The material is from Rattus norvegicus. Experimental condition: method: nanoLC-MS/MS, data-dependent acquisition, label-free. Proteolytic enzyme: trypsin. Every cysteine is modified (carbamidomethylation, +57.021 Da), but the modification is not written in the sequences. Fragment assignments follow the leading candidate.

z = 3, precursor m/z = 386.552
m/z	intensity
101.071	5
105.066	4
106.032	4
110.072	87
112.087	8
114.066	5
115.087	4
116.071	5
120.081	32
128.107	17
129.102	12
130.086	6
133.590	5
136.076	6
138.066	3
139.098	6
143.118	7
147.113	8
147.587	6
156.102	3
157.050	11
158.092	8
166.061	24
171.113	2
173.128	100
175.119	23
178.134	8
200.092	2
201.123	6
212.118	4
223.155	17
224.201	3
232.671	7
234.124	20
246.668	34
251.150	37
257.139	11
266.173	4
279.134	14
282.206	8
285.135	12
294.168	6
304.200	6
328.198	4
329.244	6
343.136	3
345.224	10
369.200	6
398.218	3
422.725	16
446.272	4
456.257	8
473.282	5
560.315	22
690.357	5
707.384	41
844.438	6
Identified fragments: y1 175.119, y3 345.224, y4 473.282, y5 560.315, y6 707.384, y7 844.438, y7²⁺ 422.725, b2 201.123, y1-NH3 158.092, y3-NH3 328.198, y4-NH3 456.257, y6-NH3 690.357, a2 173.128, internal GI-CO 143.118, internal GI 171.113, internal LH-CO 223.155, internal LH 251.150, internal HF-CO 257.139, internal HF 285.135, internal LHF 398.218, imm. Q 101.071, imm. H 110.072, imm. R-NH3 112.087, imm. F 120.081
Suggested sequence: SILHFSQGIR
Estimated confidence: confident, 99%
Modifications: none
Cleavages seen: 7 of 9
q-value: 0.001
Source protein: Lipase (Lipj, M0R7L1)
Residues: 290-299
Protein's organism: Rattus norvegicus
Order not fixed by the main ion series: S1-I2, G8-I9